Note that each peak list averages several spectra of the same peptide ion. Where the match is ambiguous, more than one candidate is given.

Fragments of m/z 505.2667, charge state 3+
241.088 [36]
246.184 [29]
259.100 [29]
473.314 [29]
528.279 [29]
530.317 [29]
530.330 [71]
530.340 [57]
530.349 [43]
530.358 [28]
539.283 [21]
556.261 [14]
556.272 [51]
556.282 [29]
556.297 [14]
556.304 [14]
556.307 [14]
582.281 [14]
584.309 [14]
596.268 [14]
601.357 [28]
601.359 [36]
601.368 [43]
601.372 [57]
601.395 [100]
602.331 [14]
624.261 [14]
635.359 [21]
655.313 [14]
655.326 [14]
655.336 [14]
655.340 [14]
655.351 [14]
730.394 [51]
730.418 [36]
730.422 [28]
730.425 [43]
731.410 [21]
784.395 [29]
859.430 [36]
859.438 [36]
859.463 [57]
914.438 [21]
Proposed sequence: VAAADGAVEEAGGGLVK
Chance of being right: 90%
Elemental formula: C64H108N18O24 | Cleavages seen: 7 of 16
Ions assigned: 246.184 = y2, 473.314 = y5, 528.279 = a7, 530.330 = y6, 556.272 = b7, 601.368 = y7, 655.340 = b8, 730.418 = y8, 731.410 = y8 iso1, 784.395 = b9, 859.463 = y9

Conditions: Sample origin: Zea mays. The fragments were produced by CID.